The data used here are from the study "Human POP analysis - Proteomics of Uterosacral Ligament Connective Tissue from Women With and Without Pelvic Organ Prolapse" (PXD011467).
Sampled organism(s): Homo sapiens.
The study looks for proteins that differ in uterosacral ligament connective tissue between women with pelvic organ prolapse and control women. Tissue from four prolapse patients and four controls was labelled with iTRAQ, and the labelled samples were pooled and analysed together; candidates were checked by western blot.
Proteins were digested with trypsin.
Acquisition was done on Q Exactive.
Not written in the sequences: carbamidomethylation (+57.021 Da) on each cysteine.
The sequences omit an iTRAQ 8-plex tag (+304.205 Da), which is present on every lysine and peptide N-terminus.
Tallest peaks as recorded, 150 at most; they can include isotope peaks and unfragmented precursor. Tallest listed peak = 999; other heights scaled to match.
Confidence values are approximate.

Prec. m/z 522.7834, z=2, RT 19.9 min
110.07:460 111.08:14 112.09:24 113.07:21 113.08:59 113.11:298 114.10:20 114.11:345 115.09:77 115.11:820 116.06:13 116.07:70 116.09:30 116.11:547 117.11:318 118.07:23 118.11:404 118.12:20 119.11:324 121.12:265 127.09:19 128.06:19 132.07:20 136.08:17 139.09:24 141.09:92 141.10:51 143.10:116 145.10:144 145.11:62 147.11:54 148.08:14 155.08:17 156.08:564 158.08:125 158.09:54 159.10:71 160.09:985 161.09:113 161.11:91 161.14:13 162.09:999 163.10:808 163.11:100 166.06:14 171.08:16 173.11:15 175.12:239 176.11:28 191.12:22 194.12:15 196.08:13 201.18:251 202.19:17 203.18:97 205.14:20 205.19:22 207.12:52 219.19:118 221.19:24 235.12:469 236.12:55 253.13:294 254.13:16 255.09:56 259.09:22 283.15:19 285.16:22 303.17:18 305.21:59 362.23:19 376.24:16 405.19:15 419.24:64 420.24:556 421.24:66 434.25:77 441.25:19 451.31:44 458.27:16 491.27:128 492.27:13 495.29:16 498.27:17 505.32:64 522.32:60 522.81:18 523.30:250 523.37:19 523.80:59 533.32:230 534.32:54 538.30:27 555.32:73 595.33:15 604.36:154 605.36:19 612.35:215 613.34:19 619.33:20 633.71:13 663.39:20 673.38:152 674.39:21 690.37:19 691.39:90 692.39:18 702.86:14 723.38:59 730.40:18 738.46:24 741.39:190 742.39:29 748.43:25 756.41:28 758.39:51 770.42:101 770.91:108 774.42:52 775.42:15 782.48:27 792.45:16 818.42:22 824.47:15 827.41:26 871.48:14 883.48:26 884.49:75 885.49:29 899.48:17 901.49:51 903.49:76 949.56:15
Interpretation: DIASTPH [0.98]
Molecular formula: C38[13C]7H73N12[15N]O15
Monoisotopic mass: 1043.5554 Da
Bonds covered: 6 of 6
Measured neutral mass: 1043.552 Da
Cleavage: one end was not made by the enzyme
Residues the ladder does not order: none
Interpreted peaks:
110.07,H immonium
111.08,H immonium 13C
113.11,reporter
114.10,reporter
114.11,reporter
115.11,reporter
116.11,reporter
117.11,reporter
118.11,reporter
118.12,reporter
119.11,reporter
121.12,reporter
156.08,y1
235.12,y2-H2O
236.12,y2-H2O 13C
253.13,y2
254.13,y2 13C
305.21,intact tag
420.24,b1
421.24,b1 13C
505.32,a2
533.32,b2
534.32,b2 13C
604.36,b3
605.36,b3 13C
663.39,a4
673.38,b4-H2O
691.39,b4
692.39,b4 13C
774.42,b5-H2O
775.42,b5-H2O 13C
792.45,b5
871.48,b6-H2O